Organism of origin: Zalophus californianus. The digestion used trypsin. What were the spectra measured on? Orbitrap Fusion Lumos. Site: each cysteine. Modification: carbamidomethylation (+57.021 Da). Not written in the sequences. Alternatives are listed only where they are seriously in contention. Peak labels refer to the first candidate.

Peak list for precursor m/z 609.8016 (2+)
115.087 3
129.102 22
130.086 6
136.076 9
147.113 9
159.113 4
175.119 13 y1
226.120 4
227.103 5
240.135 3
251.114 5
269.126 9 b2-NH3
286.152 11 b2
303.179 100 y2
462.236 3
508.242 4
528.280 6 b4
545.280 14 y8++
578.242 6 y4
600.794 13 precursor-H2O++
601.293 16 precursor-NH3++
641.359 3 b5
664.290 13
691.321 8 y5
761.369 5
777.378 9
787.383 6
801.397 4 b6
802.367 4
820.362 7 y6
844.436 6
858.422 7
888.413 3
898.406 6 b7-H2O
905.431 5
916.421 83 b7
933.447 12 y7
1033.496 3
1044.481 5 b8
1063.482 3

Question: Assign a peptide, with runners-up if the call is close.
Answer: ERLELCDQR (confidence 0.99)
Probably mixed in: LAQQISDEASR [z=2] - 664.290 -> y6, 777.378 -> y7, 905.431 -> y8, 1033.496 -> y9